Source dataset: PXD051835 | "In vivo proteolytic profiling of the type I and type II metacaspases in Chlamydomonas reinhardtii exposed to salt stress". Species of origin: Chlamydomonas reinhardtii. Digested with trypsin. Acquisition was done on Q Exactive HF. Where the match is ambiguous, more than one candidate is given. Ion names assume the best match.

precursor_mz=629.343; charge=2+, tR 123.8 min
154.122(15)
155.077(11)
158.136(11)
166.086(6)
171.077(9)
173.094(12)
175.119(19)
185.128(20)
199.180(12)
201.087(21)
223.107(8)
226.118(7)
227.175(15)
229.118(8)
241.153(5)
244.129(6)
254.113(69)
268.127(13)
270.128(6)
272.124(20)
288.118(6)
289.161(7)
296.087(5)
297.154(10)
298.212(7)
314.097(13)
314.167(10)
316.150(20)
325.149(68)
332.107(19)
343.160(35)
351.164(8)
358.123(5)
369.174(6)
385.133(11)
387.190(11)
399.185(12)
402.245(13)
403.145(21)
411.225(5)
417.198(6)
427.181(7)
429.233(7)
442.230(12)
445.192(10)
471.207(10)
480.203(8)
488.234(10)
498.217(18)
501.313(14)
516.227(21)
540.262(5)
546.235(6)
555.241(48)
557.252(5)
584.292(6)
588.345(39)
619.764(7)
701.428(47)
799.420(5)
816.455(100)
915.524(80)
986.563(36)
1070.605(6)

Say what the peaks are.
175.119: y1, 289.161: y2, 402.245: y3, 501.313: y4, 588.345: y5, 701.428: y6, 816.455: y7, 915.524: y8, 986.563: y9, 171.077: b2, 272.124: b3, 343.160: b4, 442.230: b5, 557.252: b6, 254.113: b3-H2O, 325.149: b4-H2O, 244.129: a3, 229.118: int(DL), 316.150: int(DLS), 387.190: int(TAVD)

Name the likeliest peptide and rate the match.
[Acetyl]-GATAVDLSVINR
Conf.: confident, 99%

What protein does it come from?
Conserved oligomeric Golgi complex subunit 4 (CHLRE_06g287250v5, A0A2K3DQ69), residues 2 to 13.